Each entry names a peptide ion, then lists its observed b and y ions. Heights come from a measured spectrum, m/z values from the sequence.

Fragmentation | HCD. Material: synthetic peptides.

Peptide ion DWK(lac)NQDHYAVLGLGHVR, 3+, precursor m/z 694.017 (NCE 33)
175.119 : 302 = y1
234.638 : 41 = y4^2+
274.187 : 70 = y2
291.180 : 44 = y5^2+
302.114 : 221 = b2
319.690 : 88 = y6^2+
376.232 : 64 = y7^2+
411.246 : 40 = y3
425.767 : 21 = y8^2+
468.268 : 356 = y4
502.230 : 188 = b3
580.244 : 31 = b8^2+
581.352 : 138 = y5
611.346 : 139 = y11^2+
615.762 : 58 = b9^2+
616.273 : 56 = b4
638.373 : 999 = y6
668.860 : 54 = y12^2+
732.889 : 70 = y13^2+
751.457 : 767 = y7
789.910 : 385 = y14^2+
850.526 : 353 = y8
889.968 : 644 = y15^2+
921.563 : 491 = y9
996.417 : 65 = b7
1084.626 : 337 = y10
1159.480 : 66 = b8
1221.685 : 108 = y11
1230.517 : 182 = b9
1329.586 : 141 = b10
1336.712 : 56 = y12

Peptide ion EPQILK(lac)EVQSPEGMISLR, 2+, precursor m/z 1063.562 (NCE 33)
175.119 : 999 = y1
227.103 : 300 = b2
355.161 : 263 = b3
902.476 : 454 = y8
989.508 : 393 = y9
1117.567 : 443 = y10
1216.635 : 396 = y11
1345.678 : 574 = y12
1545.794 : 327 = y13

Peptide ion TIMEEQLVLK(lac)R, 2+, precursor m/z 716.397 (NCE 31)
175.119 : 999 = y1
215.139 : 961 = b2
346.180 : 127 = b3
375.235 : 354 = y2
475.222 : 97 = b4
479.290 : 5 = y7^2+
488.319 : 666 = y3
587.388 : 645 = y4
609.332 : 95 = y9^2+
629.342 : 852 = b10^2+
700.472 : 370 = y5
732.323 : 80 = b6
828.530 : 562 = y6
845.407 : 48 = b7
944.476 : 22 = b8
957.573 : 841 = y7
1086.615 : 571 = y8
1217.656 : 726 = y9

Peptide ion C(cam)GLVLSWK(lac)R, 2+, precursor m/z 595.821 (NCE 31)
175.119 : 255 = y1
324.677 : 4 = y4^2+
331.143 : 32 = b3
375.235 : 38 = y2
381.219 : 4 = y5^2+
508.765 : 16 = b8^2+
561.314 : 170 = y3
648.346 : 620 = y4
761.430 : 999 = y5
860.499 : 632 = y6
973.583 : 132 = y7
1030.604 : 89 = y8

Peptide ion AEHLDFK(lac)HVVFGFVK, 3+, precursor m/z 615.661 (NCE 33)
147.113 : 874 = y1
197.128 : 87 = y3^2+
201.087 : 147 = b2
246.181 : 356 = y2
299.173 : 81 = y5^2+
338.146 : 827 = b3
393.250 : 98 = y3
450.271 : 334 = y4
451.230 : 337 = b4
466.771 : 270 = y8^2+
525.754 : 953 = b8^2+
566.257 : 352 = b5
575.288 : 636 = b9^2+
597.340 : 496 = y5
624.822 : 288 = b10^2+
640.364 : 218 = y10^2+
696.408 : 999 = y6
697.877 : 280 = y11^2+
713.325 : 131 = b6
726.867 : 291 = b12^2+
754.419 : 265 = y12^2+
795.476 : 695 = y7
822.948 : 189 = y13^2+
887.470 : 39 = y14^2+
913.441 : 521 = b7
932.535 : 376 = y8
1050.500 : 168 = b8
1132.651 : 68 = y9
1149.569 : 116 = b9
1248.637 : 63 = b10
1279.720 : 43 = y10
1394.747 : 50 = y11

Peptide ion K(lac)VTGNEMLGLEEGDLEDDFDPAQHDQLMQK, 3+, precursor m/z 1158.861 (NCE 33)
147.113 : 112 = y1
201.123 : 93 = b3^2+
275.171 : 134 = y2
300.192 : 344 = b2
401.239 : 348 = b3
406.212 : 250 = y3
519.296 : 102 = y4
572.304 : 77 = b5
598.298 : 98 = y10^2+
647.354 : 149 = y5
701.346 : 74 = b6
762.381 : 230 = y6
899.440 : 388 = y7
945.471 : 66 = b8
1051.460 : 74 = y18^2+
1098.536 : 64 = y9
1195.589 : 999 = y10
1265.556 : 77 = y22^2+
1310.616 : 191 = y11
1387.618 : 64 = y24^2+
1457.684 : 80 = y12
1572.711 : 76 = y13

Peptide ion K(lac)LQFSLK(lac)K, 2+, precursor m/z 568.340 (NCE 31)
147.113 : 438 = y1
314.207 : 448 = b2
347.229 : 544 = y2
442.266 : 579 = b3
460.313 : 203 = y3
547.345 : 447 = y4
589.334 : 140 = b4
676.366 : 92 = b5
694.413 : 659 = y5
789.451 : 21 = b6
822.472 : 999 = y6
935.556 : 364 = y7
989.567 : 21 = b7

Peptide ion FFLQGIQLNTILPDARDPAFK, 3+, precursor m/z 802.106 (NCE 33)
147.113 : 422 = y1
294.181 : 372 = y2
295.144 : 824 = b2
462.271 : 745 = y4
785.933 : 204 = y14^2+
804.436 : 383 = y7
1016.516 : 999 = y9
1129.600 : 309 = y10
1129.602 : 309 = b20^2+
1242.684 : 238 = y11
1457.775 : 287 = y13

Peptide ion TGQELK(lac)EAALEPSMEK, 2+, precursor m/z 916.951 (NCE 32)
147.113 : 98 = y1
159.076 : 136 = b2
276.155 : 90 = y2
287.135 : 311 = b3
407.196 : 65 = y3
416.178 : 281 = b4
465.232 : 3 = b8^2+
494.228 : 108 = y4
529.262 : 134 = b5
591.281 : 999 = y5
652.824 : 6 = y11^2+
720.323 : 239 = y6
729.378 : 56 = b6
779.377 : 12 = b14^2+
833.407 : 223 = y7
858.420 : 32 = b7
866.427 : 3 = y15^2+
904.444 : 244 = y8
929.457 : 33 = b8
975.482 : 263 = y9
1000.495 : 70 = b9
1104.524 : 330 = y10
1113.579 : 19 = b10
1242.621 : 7 = b11
1304.640 : 327 = y11
1417.724 : 73 = y12
1546.767 : 41 = y13

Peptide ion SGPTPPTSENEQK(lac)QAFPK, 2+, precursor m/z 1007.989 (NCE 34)
147.113 : 245 = y1
242.114 : 134 = b3
244.166 : 892 = y2
343.161 : 210 = b4
391.234 : 350 = y3
462.271 : 166 = y4
836.912 : 999 = y14^2+
1575.765 : 198 = y13
1672.818 : 292 = y14

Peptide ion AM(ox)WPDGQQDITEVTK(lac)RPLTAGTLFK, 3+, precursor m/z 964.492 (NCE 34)
147.113 : 172 = y1
219.080 : 999 = b2
294.181 : 229 = y2
405.159 : 180 = b3
407.265 : 62 = y3
508.313 : 46 = y4
565.334 : 95 = y5
636.372 : 73 = y6
702.914 : 54 = y12^2+
737.419 : 68 = y7
752.448 : 54 = y13^2+
816.970 : 69 = y14^2+
867.493 : 162 = y15^2+
924.035 : 113 = y16^2+
947.556 : 157 = y9
981.549 : 184 = y17^2+
1045.578 : 142 = y18^2+
1103.657 : 74 = y10
1109.608 : 52 = y19^2+
1138.118 : 356 = y20^2+
1195.632 : 196 = y21^2+
1244.158 : 893 = y22^2+
1303.773 : 82 = y11
1337.198 : 88 = y23^2+
1404.821 : 206 = y12
1503.889 : 88 = y13
1632.932 : 88 = y14
1733.980 : 158 = y15
1847.064 : 93 = y16

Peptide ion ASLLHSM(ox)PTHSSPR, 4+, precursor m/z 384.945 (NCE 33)
159.076 : 216 = b2
175.119 : 999 = y1
272.172 : 222 = y2
292.151 : 343 = y5^2+
359.204 : 503 = y3
384.845 : 303 = y10^3+
391.201 : 364 = y7^2+
446.236 : 866 = y4
583.295 : 601 = y5
781.395 : 813 = y7